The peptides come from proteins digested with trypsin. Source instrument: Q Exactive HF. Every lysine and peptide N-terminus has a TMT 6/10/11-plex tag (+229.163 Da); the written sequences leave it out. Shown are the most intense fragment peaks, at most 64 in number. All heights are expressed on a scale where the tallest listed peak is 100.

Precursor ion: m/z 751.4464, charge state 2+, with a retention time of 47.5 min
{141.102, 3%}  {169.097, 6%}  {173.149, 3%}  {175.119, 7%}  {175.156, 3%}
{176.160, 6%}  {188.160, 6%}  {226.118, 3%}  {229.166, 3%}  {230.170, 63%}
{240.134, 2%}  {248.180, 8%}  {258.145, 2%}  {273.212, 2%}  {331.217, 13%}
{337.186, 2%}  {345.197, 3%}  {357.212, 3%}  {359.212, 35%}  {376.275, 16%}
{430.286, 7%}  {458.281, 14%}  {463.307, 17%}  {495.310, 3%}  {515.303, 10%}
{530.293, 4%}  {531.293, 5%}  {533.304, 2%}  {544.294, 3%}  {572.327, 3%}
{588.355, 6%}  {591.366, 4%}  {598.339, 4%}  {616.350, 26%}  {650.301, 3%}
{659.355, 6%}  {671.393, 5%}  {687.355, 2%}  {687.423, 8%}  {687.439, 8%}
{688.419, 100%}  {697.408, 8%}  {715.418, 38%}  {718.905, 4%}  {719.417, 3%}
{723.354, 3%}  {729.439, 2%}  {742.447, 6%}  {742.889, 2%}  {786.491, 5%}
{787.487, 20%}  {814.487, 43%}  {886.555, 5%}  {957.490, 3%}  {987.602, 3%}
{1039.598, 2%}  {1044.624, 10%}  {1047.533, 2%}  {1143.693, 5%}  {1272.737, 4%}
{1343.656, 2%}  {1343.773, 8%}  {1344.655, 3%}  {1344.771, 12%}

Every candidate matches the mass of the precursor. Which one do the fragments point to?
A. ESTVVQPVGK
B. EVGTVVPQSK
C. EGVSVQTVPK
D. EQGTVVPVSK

B fits best. Tally of matched b and y ions: 3 for A, 16 for B, 5 for C and 6 for D.

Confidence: high, 99%
Peaks accounted for:
  226.118 int. PQ
  230.170 whole tag
  240.134 int. VGT-H2O
  258.145 int. VGT
  331.217 a(1)
  357.212 int. VGTV
  359.212 b(1)
  376.275 y(1)
  430.286 a(2)
  458.281 b(2)
  463.307 y(2)
  515.303 b(3)
  588.355 a(4)
  591.366 y(3)
  598.339 b(4)-H2O
  616.350 b(4)
  671.393 y(4)-NH3
  687.423 a(5)
  688.419 y(4)
  697.408 b(5)-H2O
  715.418 b(5)
  742.447 precursor-H2O++
  786.491 a(6)
  787.487 y(5)
  814.487 b(6)
  886.555 y(6)
  987.602 y(7)
  1039.598 b(8)
  1044.624 y(8)
  1143.693 y(9)